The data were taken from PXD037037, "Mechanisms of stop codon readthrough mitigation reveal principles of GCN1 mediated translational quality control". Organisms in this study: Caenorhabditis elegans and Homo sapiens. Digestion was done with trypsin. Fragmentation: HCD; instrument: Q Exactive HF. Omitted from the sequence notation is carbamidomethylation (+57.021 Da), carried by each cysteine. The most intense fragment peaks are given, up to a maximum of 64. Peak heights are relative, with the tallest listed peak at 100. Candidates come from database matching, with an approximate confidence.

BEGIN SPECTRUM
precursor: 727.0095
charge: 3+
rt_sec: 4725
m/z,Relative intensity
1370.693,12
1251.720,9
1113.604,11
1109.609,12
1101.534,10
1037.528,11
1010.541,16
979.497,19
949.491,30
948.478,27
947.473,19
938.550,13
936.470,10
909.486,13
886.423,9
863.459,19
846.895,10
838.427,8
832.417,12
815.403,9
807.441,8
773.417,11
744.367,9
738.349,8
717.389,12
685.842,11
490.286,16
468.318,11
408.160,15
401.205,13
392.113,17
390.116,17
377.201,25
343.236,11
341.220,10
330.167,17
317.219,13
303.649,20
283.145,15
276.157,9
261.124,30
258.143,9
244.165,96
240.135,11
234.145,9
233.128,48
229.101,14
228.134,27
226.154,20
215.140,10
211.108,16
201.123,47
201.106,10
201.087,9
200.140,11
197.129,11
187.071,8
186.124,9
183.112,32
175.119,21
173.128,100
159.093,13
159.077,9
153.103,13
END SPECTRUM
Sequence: INPYM(ox)SSPCHIEMILTEK
How sure: 0.90
Modifications: oxidation on M5; Error: -4.2 ppm; Share of listed intensity explained: 16%; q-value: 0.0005; Protein: Large ribosomal subunit protein uL22 (RPL17, P18621); Species: Homo sapiens; Order not shown by the fragments: I1-N2, P3-S7, P8-C9, H10-I11, E12-I14, E17-K18
Peak identities: b2 = 228.134, y3 = 377.201, y7 = 863.459, y4 = 490.286, b2-NH3 = 211.108, y11 = 1370.693, y6-NH3 = 717.389, y11 2+ = 685.842, y9 = 1113.604, a2 = 200.140, y2-H2O = 258.143, y2 = 276.157